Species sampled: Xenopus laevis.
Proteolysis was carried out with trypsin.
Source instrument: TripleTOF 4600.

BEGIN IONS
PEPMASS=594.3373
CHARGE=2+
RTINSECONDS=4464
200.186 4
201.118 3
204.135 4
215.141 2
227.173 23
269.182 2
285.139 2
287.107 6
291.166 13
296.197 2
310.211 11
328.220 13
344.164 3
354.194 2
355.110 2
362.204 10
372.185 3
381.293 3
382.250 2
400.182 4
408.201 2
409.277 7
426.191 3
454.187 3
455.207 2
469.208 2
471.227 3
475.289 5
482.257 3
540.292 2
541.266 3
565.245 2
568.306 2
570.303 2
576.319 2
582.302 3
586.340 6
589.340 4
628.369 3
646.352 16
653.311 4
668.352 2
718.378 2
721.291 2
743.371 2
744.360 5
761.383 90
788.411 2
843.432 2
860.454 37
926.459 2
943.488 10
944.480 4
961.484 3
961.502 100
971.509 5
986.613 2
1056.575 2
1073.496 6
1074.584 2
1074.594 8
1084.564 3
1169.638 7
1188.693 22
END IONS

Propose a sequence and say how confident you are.
IITVDGNLASGK (99%)

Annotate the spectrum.
204.135 y2, 215.141 internal IT, 227.173 b2, 291.166 y3, 310.211 b3-H2O, 328.220 b3, 362.204 y4, 372.185 y8-H2O 2+, 400.182 internal DGNL, 409.277 b4-H2O, 475.289 y5, 589.340 y6, 646.352 y7, 743.371 y8-H2O, 744.360 y8-NH3, 761.383 y8, 843.432 y9-NH3, 860.454 y9, 943.488 y10-H2O, 944.480 y10-NH3, 961.502 y10, 1056.575 y11-H2O, 1074.584 y11

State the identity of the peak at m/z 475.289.
The identity of the m/z 475.289 peak is y5: the last 5 residues (LASGK), charge 1+.

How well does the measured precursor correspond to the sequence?
Computed m/z 594.3352, giving +3.6 ppm error.

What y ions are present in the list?
y2, y3, y4, y5, y6, y7, y8, y9, y10 and y11.

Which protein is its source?
NADH dehydrogenase [ubiquinone] 1 alpha subcomplex subunit 10, mitochondrial (ndufa10.L, A0A8J1LSD2), residues 55 to 66; the same sequence is also encoded elsewhere (other genes: 2).